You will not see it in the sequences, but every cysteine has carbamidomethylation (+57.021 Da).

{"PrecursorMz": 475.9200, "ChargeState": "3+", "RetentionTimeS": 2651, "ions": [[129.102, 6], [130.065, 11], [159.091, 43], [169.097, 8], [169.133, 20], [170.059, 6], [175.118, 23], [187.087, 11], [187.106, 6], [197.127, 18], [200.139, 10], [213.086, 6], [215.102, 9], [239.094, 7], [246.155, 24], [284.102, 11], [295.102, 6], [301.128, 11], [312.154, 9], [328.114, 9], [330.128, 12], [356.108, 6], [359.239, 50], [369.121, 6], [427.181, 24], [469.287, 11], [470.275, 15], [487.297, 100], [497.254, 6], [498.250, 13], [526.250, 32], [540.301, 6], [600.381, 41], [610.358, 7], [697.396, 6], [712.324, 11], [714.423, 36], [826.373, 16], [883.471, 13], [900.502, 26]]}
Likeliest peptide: VDDPVWNIQIAR
Conf.: 99%
Calculated monoisotopic mass: 1424.7412 Da | Cleavages seen: 10 of 11 | From protein: CST complex subunit STN1 (STN1, Q9H668) | Species: Homo sapiens | Neutral mass: 1424.738 Da
Peaks accounted for: 159.091 = imm(W), 169.133 = internal PV-CO, 175.118 = y1, 187.106 = a2, 197.127 = internal PV, 213.086 = internal DP, 215.102 = b2, 246.155 = y2, 301.128 = internal WN, 312.154 = internal DPV, 328.114 = internal DDP, 330.128 = b3, 359.239 = y3, 427.181 = b4, 469.287 = y4-H2O, 470.275 = y4-NH3, 487.297 = y4, 498.250 = a5, 526.250 = b5, 540.301 = y9-NH3 2+, 600.381 = y5, 697.396 = y6-NH3, 712.324 = b6, 714.423 = y6, 826.373 = b7, 883.471 = y7-NH3, 900.502 = y7

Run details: Sample origin: Homo sapiens. The proteins underwent trypsin digestion. MS2 fragmentation method: HCD.